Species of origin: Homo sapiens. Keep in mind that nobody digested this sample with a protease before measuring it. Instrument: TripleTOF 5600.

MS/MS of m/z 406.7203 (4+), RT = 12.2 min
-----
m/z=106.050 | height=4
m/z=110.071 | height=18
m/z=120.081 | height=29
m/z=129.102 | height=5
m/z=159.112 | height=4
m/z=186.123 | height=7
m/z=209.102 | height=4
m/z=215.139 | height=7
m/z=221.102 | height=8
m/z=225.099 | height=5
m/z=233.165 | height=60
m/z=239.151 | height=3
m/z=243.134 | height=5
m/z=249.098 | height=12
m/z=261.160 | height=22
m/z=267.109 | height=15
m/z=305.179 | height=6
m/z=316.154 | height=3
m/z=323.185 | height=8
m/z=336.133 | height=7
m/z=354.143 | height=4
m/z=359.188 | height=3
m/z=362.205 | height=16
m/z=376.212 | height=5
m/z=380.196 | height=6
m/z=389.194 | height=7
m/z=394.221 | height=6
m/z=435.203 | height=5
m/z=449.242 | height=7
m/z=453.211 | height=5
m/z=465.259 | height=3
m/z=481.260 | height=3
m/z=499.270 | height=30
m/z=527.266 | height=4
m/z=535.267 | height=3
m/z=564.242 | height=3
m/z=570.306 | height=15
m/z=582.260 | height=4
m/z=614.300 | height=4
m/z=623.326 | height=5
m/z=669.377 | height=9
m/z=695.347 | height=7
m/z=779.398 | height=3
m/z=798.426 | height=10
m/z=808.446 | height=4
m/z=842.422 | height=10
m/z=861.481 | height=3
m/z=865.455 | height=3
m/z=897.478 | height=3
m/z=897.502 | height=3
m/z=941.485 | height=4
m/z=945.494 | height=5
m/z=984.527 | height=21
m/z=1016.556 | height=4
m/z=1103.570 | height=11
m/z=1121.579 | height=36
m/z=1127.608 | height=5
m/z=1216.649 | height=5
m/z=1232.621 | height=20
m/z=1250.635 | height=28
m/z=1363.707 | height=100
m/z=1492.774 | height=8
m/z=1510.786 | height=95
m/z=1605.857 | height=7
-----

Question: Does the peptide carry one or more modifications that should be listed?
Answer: No modification to report.

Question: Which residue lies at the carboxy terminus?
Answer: S, serine.

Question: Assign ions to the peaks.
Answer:
mz,ion
106.050,y1
305.179,y3
362.205,y4
499.270,y5
570.306,y6
669.377,y7
798.426,y8
897.478,y9
449.242,y9^2
984.527,y10
1121.579,y11
1250.635,y12
1363.707,y13
1510.786,y14
261.160,b2
481.260,y5-H2O
1103.570,y11-H2O
1232.621,y12-H2O
1492.774,y14-H2O
808.446,b7-H2O
233.165,a2
186.123,internal-GK
209.102,internal-AH
215.139,internal-IE-CO
225.099,internal-HS
243.134,internal-IE
249.098,internal-EH-H2O
267.109,internal-EH
316.154,internal-SVE
323.185,internal-HGK
336.133,internal-EHS-H2O
354.143,internal-EHS
380.196,internal-IEH
394.221,internal-AHGK
453.211,internal-EHSV
527.266,internal-FIEH
110.071,imm H
120.081,imm F

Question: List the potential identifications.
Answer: LFIEHSVEVAHGKAS 0.99